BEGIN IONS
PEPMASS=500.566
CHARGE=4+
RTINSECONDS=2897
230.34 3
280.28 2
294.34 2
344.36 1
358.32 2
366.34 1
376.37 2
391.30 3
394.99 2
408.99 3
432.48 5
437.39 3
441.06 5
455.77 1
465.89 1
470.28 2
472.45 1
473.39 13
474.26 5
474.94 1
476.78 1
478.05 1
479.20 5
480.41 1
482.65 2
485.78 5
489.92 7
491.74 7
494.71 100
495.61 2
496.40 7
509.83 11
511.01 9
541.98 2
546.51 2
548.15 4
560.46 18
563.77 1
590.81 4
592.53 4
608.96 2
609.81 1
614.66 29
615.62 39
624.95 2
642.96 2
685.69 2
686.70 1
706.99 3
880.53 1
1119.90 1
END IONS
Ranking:
1. (+229.16)-K(+229.16)QTGFVPPGRPK(+229.16) [very high]
Modified residues: a TMT 6/10/11-plex tag on the N-terminus, a TMT 6/10/11-plex tag on K1 and a TMT 6/10/11-plex tag on K12
Molecular formula: C84[13C]12H158N21[15N]3O21
Protein match: Exocyst complex component 3 (Exoc3, Q6KAR6)
Taxon: Mus musculus
Annotated peaks:
376.37: y1
408.99: b3^2
437.39: b4^2
441.06: y6^2
473.39: y2
474.26: y2+i
509.83: b10^3
560.46: b6^2
592.53: y9^2
608.96: b7^2
706.99: y11^2

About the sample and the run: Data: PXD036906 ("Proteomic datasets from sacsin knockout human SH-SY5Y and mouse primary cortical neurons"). Sample source (organism): Mus musculus. The proteins had been digested by trypsin. Fragmented by CID. Fragment m/z values are accurate only to about 0.5.